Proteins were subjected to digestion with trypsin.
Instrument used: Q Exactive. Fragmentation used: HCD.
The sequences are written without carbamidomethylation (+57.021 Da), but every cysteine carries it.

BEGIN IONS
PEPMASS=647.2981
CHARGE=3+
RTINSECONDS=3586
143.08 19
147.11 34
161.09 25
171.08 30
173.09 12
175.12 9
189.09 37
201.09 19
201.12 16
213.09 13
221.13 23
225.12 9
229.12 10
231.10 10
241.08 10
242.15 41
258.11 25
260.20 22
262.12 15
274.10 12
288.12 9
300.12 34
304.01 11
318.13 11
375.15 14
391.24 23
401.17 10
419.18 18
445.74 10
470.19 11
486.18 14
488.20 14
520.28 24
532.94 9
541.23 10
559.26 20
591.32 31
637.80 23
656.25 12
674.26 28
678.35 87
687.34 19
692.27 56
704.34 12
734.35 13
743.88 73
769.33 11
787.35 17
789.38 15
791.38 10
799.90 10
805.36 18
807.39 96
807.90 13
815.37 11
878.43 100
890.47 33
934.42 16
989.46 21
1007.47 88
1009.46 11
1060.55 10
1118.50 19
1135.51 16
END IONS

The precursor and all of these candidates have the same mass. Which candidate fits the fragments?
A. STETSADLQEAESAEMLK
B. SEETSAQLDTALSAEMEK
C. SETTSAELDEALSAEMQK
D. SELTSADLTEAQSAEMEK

The peptide is STETSADLQEAESAEMLK (A).

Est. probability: 0.99
Labelled peaks: y1 147.11, a2 161.09, b2-H2O 171.08, EA-CO internal 173.09, b2 189.09, EA internal 201.09, DL-CO internal 201.12, TE-H2O internal 213.09, DL internal 229.12, TE internal 231.10, LQ internal 242.15, QE internal 258.11, y2 260.20, SAD internal 274.10, AES internal 288.12, b3-H2O 300.12, b3 318.13, TSAD internal 375.15, y3 391.24, b4-H2O 401.17, b4 419.18, b5-H2O 488.20, y4 520.28, y10-H2O^2 559.26, y5 591.32, b7-H2O 674.26, y6 678.35, b7 692.27, b8-H2O 787.35, y7-H2O 789.38, b8 805.36, y7 807.39, y8 878.43, y9-H2O 989.46, y9 1007.47, y10-NH3 1118.50